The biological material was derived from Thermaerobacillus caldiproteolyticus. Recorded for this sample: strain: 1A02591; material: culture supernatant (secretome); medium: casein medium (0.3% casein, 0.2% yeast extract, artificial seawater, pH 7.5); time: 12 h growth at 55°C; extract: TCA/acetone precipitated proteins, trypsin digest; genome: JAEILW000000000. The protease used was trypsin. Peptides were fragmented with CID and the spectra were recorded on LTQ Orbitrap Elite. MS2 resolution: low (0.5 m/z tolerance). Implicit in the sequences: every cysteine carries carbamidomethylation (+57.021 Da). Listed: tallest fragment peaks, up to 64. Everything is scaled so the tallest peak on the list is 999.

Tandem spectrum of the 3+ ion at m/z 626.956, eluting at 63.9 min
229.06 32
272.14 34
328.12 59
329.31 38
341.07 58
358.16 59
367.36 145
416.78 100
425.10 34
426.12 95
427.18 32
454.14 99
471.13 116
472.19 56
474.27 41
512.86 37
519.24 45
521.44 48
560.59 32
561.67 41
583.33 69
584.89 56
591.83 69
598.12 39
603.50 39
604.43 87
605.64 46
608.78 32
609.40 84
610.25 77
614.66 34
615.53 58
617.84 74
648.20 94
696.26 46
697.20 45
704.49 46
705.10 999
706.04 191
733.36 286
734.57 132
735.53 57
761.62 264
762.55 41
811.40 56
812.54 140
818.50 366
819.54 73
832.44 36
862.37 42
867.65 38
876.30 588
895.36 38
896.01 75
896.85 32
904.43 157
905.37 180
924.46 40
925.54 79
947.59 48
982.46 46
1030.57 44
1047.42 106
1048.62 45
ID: AGDNINEFADVPDDKMK
Confidence in the match: very strong, 99%
Next best: none in contention
Matched intensity: 57%
Backbone bonds with an ion: 10 of 16
Stretches of unproven order: F8-A9, P12-K17
Assignments:
229.06 32 none
272.14 34 none
328.12 59 none
329.31 38 none
341.07 58 b4-NH3
358.16 59 b4
367.36 145 y6++
416.78 100 y7++
425.10 34 none
426.12 95 none
427.18 32 none
454.14 99 b5-NH3
471.13 116 b5
472.19 56 none
474.27 41 y8++
512.86 37 none
519.24 45 none
521.44 48 none
560.59 32 none
561.67 41 none
583.33 69 y10++
584.89 56 none
591.83 69 none
598.12 39 none
603.50 39 none
604.43 87 none
605.64 46 none
608.78 32 none
609.40 84 none
610.25 77 none
614.66 34 none
615.53 58 none
617.84 74 none
648.20 94 y11++
696.26 46 none
697.20 45 none
704.49 46 none
705.10 999 y12++
706.04 191 none
733.36 286 y6
734.57 132 none
735.53 57 none
761.62 264 y13++
762.55 41 none
811.40 56 none
812.54 140 none
818.50 366 y14++
819.54 73 none
832.44 36 y7
862.37 42 none
867.65 38 none
876.30 588 y15++
895.36 38 none
896.01 75 none
896.85 32 none
904.43 157 y16++
905.37 180 none
924.46 40 none
925.54 79 none
947.59 48 none
982.46 46 none
1030.57 44 none
1047.42 106 b10
1048.62 45 b10 iso1